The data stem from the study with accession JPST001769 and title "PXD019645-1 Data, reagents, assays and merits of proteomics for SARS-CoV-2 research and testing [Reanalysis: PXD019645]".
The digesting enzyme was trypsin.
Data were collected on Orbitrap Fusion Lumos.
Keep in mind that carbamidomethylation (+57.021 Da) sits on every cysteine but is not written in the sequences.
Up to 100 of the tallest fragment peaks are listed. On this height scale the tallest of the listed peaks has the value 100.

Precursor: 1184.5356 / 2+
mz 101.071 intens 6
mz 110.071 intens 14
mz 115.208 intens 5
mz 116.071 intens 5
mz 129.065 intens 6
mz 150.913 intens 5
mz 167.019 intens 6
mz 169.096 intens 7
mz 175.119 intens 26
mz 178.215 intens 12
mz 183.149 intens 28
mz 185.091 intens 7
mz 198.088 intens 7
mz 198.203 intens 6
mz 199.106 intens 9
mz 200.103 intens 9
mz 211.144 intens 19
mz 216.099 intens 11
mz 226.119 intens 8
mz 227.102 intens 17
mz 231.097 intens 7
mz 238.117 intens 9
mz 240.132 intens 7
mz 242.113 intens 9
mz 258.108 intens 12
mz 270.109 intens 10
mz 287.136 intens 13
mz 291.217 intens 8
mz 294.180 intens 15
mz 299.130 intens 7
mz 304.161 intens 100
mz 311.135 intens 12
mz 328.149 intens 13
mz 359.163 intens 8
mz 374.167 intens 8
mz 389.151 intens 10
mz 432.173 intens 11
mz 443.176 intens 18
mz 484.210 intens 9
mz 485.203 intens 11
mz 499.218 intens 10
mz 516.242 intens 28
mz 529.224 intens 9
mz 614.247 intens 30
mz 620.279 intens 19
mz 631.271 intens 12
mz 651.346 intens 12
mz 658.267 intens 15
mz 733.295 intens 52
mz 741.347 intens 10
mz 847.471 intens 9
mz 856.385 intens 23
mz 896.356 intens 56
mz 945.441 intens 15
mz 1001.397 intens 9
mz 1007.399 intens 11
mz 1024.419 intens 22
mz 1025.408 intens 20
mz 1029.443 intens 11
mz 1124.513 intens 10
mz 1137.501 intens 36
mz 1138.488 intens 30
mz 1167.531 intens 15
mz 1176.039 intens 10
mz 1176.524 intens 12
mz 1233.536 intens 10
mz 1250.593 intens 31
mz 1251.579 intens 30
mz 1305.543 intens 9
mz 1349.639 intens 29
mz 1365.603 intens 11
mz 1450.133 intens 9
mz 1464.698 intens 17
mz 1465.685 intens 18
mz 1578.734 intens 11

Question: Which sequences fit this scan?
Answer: QASSQECIDVLLQYGCPDER
Est. probability: 99%

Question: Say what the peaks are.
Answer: 175.119 (y1); 304.161 (y2); 516.242 (y4); 733.295 (y6); 896.356 (y7); 1024.419 (y8); 1137.501 (y9); 1250.593 (y10); 1349.639 (y11); 1464.698 (y12); 200.103 (b2); 287.136 (b3); 374.167 (b4); 631.271 (b6); 499.218 (y4-NH3); 658.267 (y5-H2O); 1007.399 (y8-NH3); 270.109 (b3-NH3); 484.210 (b5-H2O); 485.203 (b5-NH3); 614.247 (b6-NH3); 1001.397 (b9-H2O); 101.071 (a1); 198.088 (int(SQ-H2O)); 216.099 (int(SQ)); 258.108 (int(QE)); 389.151 (int(CID)); 432.173 (int(SSQE))

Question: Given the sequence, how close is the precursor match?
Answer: The computed m/z is 1184.5308; the error is therefore +4.0 ppm.

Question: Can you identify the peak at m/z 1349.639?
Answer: Peak m/z 1349.639 -> y11: the last 11 residues (VLLQYGCPDER), charge 1+.